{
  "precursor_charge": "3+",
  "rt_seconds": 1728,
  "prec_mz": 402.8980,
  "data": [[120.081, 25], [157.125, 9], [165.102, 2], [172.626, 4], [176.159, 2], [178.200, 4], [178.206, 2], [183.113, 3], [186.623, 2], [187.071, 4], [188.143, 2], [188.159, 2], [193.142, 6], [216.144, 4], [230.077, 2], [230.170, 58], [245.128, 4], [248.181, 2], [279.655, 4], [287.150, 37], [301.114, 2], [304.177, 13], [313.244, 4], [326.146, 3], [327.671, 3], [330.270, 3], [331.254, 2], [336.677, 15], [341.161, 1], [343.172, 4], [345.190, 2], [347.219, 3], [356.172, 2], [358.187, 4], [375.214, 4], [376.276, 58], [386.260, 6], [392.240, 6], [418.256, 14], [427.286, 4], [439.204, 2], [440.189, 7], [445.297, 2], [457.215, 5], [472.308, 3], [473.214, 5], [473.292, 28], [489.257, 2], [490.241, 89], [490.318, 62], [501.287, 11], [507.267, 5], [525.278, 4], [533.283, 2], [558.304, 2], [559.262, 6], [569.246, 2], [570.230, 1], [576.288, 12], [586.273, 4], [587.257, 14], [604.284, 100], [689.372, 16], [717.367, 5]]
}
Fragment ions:
604.28 b5
490.24 b4
490.32 y2
230.17 intact tag
376.28 y1
287.15 b2-NH3
473.29 y2-NH3
120.08 imm F
689.37 a6
587.26 b5-NH3
304.18 b2
576.29 a5
457.22 int(RADN)
473.21 b4-NH3
717.37 b6
375.21 b3
586.27 b5-H2O
343.17 int(RAD)
187.07 int(AD)
358.19 b3-NH3
347.22 a3
472.31 y2-H2O
301.11 int(ADN)
230.08 int(DN)
Proposed peptide: FRADNLNK[+229.1629] (0.99)
Modifications: a TMT 6/10/11-plex tag on K8; Molecular formula: C50[13C]4H88N15[15N]O15; Precursor mass error: +0.2 ppm; Explained intensity: 77%; Backbone bonds with an ion: 6 of 7; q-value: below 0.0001

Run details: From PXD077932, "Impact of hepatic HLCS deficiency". The sample under study is from Mus musculus. Experimental condition: run type: fraction series; material: liver; genotype: Hlcs floxed; time: 24 h fasted; tmt mix: eGFP-injected control and iCre-injected Hlcs liver knockout; fraction: 17. Peptides were generated by digestion with trypsin. MS instrument: Orbitrap Fusion Lumos | fragmentation: HCD.